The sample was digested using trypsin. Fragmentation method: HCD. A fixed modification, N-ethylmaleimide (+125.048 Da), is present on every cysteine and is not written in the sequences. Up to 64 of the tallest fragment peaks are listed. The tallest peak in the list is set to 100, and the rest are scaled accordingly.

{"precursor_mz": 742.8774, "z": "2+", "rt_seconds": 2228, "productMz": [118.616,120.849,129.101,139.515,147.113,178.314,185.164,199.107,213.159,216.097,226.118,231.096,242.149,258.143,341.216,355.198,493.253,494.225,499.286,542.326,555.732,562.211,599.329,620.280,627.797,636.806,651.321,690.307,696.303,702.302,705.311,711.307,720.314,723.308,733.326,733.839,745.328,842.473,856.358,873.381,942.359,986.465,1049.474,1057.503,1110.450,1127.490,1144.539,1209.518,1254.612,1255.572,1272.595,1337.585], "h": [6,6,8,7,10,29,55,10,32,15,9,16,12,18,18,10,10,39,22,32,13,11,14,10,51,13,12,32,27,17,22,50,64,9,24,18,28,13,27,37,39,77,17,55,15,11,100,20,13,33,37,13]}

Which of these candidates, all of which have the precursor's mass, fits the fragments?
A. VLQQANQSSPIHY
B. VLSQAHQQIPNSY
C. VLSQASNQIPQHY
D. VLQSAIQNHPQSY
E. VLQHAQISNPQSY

Candidate D, VLQSAIQNHPQSY.

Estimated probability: 99%
Peak labels: 1144.539 is y10; 986.465 is y8; 185.164 is a2; 1057.503 is y9; 627.797 is y11-H2O++; 494.225 is y4; 1272.595 is y11; 873.381 is y7; 1255.572 is y11-NH3; 213.159 is b2; 745.328 is y6; 856.358 is y7-NH3; 499.286 is b5; 341.216 is b3; 216.097 is QS internal; 636.806 is y11++; 242.149 is LQ internal; 493.253 is IQNH internal; 226.118 is PQ internal